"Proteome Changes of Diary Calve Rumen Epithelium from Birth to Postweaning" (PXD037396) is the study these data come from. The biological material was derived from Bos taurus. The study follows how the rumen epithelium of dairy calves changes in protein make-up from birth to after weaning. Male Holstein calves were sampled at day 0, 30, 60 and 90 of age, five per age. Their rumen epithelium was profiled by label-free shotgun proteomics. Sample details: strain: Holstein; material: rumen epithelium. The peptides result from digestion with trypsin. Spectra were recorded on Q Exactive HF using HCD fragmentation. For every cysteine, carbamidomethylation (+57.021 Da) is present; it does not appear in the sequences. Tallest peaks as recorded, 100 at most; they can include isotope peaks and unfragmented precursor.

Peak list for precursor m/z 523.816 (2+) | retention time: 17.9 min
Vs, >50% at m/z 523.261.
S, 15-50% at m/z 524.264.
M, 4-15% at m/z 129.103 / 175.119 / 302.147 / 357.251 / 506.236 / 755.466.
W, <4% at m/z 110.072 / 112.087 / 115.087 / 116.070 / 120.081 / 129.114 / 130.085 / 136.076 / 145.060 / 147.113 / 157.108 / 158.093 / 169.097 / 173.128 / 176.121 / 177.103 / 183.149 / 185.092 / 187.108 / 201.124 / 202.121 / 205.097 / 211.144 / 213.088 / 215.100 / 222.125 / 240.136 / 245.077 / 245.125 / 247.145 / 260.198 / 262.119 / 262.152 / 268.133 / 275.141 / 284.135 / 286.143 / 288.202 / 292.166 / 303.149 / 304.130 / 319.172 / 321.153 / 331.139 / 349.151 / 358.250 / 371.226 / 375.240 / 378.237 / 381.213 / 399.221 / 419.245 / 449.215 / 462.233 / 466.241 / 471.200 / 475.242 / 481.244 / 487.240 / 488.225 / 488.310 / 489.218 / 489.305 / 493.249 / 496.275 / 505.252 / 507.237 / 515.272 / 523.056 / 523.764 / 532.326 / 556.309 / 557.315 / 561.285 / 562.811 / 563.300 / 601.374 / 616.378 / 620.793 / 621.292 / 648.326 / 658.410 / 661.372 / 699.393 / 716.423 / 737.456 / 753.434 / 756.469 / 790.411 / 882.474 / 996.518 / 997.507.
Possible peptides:
1. YKPTSIPIK - confident
PTMs: none
Elemental formula: C50H83N11O13
Calculated monoisotopic mass: 1045.6172 Da
Cleavages seen: 5 of 8
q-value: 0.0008
Organism: Bos taurus
Residues the ladder does not order: Y1-K2, T4-I6
Matched peaks:
y1	147.113
y2	260.198
y3	357.251
y6	658.410
y7	755.466
y7^2	378.237
b2	292.166
y1-H2O	129.103
y1-NH3	130.085
y7-H2O	737.456
b2-NH3	275.141
imm Y	136.076
y3 13C	358.250
y7 13C	756.469
Likely also present: EKEELMLR (2+), giving y1 175.119, y2 288.202, y3 419.245, y4 532.326, y5 661.372, y6 790.411